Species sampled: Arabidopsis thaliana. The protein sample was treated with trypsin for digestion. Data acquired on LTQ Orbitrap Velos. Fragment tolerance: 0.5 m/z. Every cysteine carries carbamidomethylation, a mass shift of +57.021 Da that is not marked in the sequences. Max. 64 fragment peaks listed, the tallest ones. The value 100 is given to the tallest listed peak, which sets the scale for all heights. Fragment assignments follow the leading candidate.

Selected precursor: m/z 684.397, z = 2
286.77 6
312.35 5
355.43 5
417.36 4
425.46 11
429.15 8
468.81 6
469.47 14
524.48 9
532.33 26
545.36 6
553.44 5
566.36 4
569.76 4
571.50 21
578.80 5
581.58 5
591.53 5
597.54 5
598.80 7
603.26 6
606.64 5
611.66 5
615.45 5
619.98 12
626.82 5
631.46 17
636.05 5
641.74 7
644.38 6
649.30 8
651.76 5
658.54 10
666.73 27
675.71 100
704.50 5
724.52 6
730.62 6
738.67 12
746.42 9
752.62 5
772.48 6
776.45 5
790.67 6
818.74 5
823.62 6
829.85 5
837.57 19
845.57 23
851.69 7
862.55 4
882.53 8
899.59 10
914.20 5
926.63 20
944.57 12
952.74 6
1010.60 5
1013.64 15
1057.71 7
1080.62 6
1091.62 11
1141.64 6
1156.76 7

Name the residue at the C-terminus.
Residue: arginine (R).

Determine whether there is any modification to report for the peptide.
No modification to report.

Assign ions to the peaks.
355.43 -> b_3, 417.36 -> y_3, 571.50 -> y_10(2+), 603.26 -> y_5, 675.71 -> prec-H2O(2+), 862.55 -> b_8-H2O, 926.63 -> y_8, 1013.64 -> y_9, 1080.62 -> b_10, 1141.64 -> y_10

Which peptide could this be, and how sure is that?
LIQSPLLDAEIR (very strong)

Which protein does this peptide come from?
ATPase GET3C (GET3C, Q5XF80), residues 366 to 377 (shared; other genes: 1).